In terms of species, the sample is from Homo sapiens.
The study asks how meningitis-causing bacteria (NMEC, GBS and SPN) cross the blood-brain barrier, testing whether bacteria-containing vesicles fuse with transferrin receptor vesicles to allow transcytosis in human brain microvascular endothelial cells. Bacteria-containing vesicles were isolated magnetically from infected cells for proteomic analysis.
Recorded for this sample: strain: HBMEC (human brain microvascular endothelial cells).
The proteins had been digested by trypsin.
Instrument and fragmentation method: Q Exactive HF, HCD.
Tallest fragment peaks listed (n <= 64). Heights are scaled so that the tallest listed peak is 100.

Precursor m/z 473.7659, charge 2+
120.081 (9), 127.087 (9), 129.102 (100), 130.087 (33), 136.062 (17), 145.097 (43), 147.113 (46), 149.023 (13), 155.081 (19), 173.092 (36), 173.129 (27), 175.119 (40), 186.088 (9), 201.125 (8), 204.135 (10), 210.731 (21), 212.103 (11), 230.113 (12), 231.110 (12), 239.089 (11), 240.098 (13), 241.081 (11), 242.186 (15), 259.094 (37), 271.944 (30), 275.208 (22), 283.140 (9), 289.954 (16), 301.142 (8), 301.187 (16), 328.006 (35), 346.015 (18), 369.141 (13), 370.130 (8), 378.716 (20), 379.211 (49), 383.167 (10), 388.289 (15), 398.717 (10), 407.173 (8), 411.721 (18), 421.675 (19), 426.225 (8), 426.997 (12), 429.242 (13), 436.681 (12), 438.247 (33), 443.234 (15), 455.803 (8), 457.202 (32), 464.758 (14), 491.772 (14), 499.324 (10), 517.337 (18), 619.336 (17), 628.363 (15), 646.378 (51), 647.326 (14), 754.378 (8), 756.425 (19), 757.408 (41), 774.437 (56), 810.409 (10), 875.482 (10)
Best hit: ATQKEIEK 95%
Calculated monoisotopic mass: 945.5131 Da
Mass error: +4.4 ppm
From protein: Dystrophin (DMD, P11532)
Residues: 1616-1623
Organism: Homo sapiens
Assigned peaks: 129.102: y1-H2O; 774.437: y6; 646.378: y5; 379.211: y6-NH3++; 147.113: y1; 145.097: a2; 757.408: y6-NH3; 173.092: b2; 438.247: y7++; 130.087: y1-NH3; 378.716: y6-H2O++; 155.081: b2-H2O; 756.425: y6-H2O; 628.363: y5-H2O; 464.758: prec-H2O++; 429.242: b4; 875.482: y7; 283.140: b3-H2O